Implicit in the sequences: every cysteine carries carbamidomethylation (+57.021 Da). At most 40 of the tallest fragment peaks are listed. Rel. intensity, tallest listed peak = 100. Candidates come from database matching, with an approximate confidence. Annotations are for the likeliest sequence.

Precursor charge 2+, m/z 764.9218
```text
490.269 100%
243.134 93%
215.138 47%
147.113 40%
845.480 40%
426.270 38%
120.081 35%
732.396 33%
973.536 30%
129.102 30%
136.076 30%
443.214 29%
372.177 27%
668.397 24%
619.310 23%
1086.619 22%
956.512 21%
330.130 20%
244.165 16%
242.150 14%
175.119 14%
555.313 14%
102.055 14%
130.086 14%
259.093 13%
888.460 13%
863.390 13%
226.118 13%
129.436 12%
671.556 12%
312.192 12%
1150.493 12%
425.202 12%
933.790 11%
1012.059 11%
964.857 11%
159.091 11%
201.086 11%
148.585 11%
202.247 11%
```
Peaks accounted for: 147.11 -> y1, 490.27 -> y4, 619.31 -> y5, 732.40 -> y6, 845.48 -> y7, 973.54 -> y8, 1086.62 -> y9, 243.13 -> b2, 372.18 -> b3, 443.21 -> b4, 129.10 -> y1-H2O, 130.09 -> y1-NH3, 426.27 -> y4-CH4SO, 555.31 -> y5-CH4SO, 668.40 -> y6-CH4SO, 956.51 -> y8-NH3, 425.20 -> b4-H2O, 215.14 -> a2, 201.09 -> internal-EA, 242.15 -> internal-LQ, 259.09 -> internal-EE, 330.13 -> internal-EEA, 102.06 -> immonium E
Leading candidate: LEEALQILEPM[Oxidation]VK
Probability correct: 0.99
Mods: oxidation on M11 | Elemental formula: C68H117N15O22S | Mass error: +4.7 ppm | Backbone bonds with an ion: 9 of 12 | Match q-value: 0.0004 | Taxon: Mycobacterium tuberculosis | Residues the ladder does not order: L1-E2, P10-V12

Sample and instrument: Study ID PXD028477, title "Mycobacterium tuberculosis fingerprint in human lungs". The study's record names Homo sapiens and Mycobacterium tuberculosis H37Rv. Sample details: material: exhaled breath condensate; extract: total protein, trypsin digest. Protein digestion was performed with trypsin. Analysis was carried out on Q Exactive HF-X.